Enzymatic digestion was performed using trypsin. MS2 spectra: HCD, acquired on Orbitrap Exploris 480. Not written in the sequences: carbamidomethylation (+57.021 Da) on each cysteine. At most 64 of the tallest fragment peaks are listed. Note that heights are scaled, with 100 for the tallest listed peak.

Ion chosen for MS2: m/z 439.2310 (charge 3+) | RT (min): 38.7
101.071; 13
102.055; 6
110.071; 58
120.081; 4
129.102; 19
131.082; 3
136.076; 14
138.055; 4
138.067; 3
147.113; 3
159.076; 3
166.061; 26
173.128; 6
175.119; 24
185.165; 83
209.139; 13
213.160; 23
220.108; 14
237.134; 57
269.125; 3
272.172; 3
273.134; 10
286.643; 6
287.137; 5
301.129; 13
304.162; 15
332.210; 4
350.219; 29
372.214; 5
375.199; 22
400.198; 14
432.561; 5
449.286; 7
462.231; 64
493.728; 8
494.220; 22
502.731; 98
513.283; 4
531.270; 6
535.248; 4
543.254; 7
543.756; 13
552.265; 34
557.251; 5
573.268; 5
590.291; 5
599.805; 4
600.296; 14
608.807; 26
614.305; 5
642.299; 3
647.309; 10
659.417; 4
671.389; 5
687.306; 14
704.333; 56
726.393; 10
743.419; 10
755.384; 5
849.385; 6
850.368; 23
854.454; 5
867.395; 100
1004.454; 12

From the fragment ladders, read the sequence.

Precursor at m/z 439.2310 and 3+, hence neutral mass 1314.671 Da.

Starting from water plus a proton (19.018), the y series reads from the C-terminus:
y1 175.119: +156.101 = R
y2 304.162: +129.043 = E
y3 375.199: +71.037 = A
y4 462.231: +87.032 = S
y5 590.291: +128.060 = Q
y6 647.309: +57.018 = G
y7 704.333: +57.024 = G
y8 867.395: +163.062 = Y
y9 1004.454: +137.059 = H
Interval from the last y ion to the full peptide (MH+): 311.22 = a stretch of undetermined residues

b ions: N-terminus first, starting mass one proton (1.007):
b2 213.160: +212.153 = a mass that would fit L/I + V
b4 449.286: +236.126 = a mass that would fit H + V
b(n) 726.393: +277.107 = a mass that would fit N + Y
b(n) 854.454: +128.061 = Q

Given the precursor mass, the b ion at 213.160 and the y ion at 1004.454 break bonds that are 99.07 apart: V

Sequence with mass gaps: (212.153 Da)VHYGGQSAER.

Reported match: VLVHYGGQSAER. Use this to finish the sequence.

212.153: VL, 212.152 by calculation
Its calculated mass is 1314.668 Da, and the precursor gives 1314.671.

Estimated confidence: very high
Peak labels:
imm(Q)	101.071
imm(E)	102.055
imm(H)	110.071
internal-SA-CO	131.082
imm(Y)	136.076
internal-SA	159.076
y(1)	175.119
a(2)	185.165
internal-VH-CO	209.139
b(2)	213.160
internal-VH	237.134
internal-HY-CO	273.134
y(5)-H2O++	286.643
y(2)-NH3	287.137
internal-HY	301.129
y(2)	304.162
internal-LVH	350.219
y(3)	375.199
internal-VHY	400.198
b(4)	449.286
y(4)	462.231
y(9)-H2O++	493.728
y(9)-NH3++	494.220
y(9)++	502.731
internal-LVHY	513.283
y(10)-H2O++	543.254
y(10)-NH3++	543.756
y(10)++	552.265
y(5)-NH3	573.268
y(5)	590.291
y(11)-H2O++	599.805
y(11)-NH3++	600.296
y(11)++	608.807
y(6)	647.309
y(7)-NH3	687.306
y(7)	704.333
b(7)	726.393
y(8)-H2O	849.385
y(8)-NH3	850.368
b(8)	854.454
y(8)	867.395
y(9)	1004.454